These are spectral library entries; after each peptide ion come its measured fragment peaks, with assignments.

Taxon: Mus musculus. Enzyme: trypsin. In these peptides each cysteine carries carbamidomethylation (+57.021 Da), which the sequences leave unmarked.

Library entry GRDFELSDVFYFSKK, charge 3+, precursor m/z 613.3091
101.071	43	?
102.055	55	Imm-E
110.072	67	?
120.081	609	Imm-F
129.102	358	y1-H2O
130.086	78	y1-NH3
136.076	430	Imm-Y
147.113	104	y1
159.091	55	?
173.128	48	int(LS-CO)
175.118	131	?
177.102	41	?
185.165	628	?
187.107	90	?
199.180	81	?
201.123	71	int(LS)
203.065	48	int(SD)
205.097	72	?
213.160	205	?
215.138	40	?
216.134	158	int(SK)
219.148	59	?
223.107	101	?
233.164	43	?
251.101	40	?
275.208	72	y2
282.181	39	?
283.143	111	int(FY-CO)
288.203	52	?
311.138	84	int(FY)
318.181	124	?
336.681	39	?
359.680	46	b6++
362.239	110	y3
476.222	54	b4
509.309	220	y4
577.272	45	a5
599.336	82	?
605.267	473	b5
672.370	301	y5
691.353	44	?
696.362	94	?
718.345	154	b6
719.358	42	?
725.397	47	?
761.392	68	?
762.399	181	?
787.378	52	b7-H2O
805.383	58	b7
809.442	118	?
819.438	330	y6
848.434	41	?
914.505	55	?
918.501	47	y7
920.409	638	b8
925.457	44	?
926.470	102	?
1011.495	66	?
1012.496	336	?
1013.498	999	?
1019.486	114	b9
1033.532	66	y8
1112.565	67	?
1120.565	42	y9
Est. probability: 99%